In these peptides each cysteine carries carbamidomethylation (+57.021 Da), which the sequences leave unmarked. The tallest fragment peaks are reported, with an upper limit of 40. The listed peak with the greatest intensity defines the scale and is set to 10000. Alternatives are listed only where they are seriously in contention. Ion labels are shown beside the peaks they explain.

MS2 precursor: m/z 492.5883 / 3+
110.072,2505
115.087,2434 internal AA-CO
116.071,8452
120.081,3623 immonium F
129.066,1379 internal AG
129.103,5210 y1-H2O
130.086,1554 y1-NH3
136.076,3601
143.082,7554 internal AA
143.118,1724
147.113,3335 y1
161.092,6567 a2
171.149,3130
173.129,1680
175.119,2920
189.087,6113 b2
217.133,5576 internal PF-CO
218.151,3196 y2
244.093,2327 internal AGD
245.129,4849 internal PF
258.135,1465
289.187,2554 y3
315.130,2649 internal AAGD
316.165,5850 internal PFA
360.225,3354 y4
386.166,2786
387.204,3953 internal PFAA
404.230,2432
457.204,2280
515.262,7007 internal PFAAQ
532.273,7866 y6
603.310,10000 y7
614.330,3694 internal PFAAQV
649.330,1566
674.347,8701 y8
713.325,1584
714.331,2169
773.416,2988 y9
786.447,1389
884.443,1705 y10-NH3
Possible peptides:
- STPFAAQVAAGDAAAK (almost certain)
Formula: C64H102N18O22
Calculated monoisotopic mass: 1474.7416 Da
Precursor mass error: +1.0 ppm
Intensity explained: 74%
Cleavages seen: 9 of 15
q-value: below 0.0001
Source protein: Small ribosomal subunit protein uS11 (rpsK, Q1D750)
Residues: 75-90
Neutral mass: 1474.743 Da
Residues whose order the peaks leave open: S1-T2, P3-Q7, G11-D12

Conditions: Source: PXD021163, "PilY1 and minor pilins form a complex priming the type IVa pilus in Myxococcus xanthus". Sampled organism(s): Myxococcus xanthus DK 1622. Sample details: strain: DK1622 derivative. The digest was prepared with trypsin. Data were collected on Q Exactive.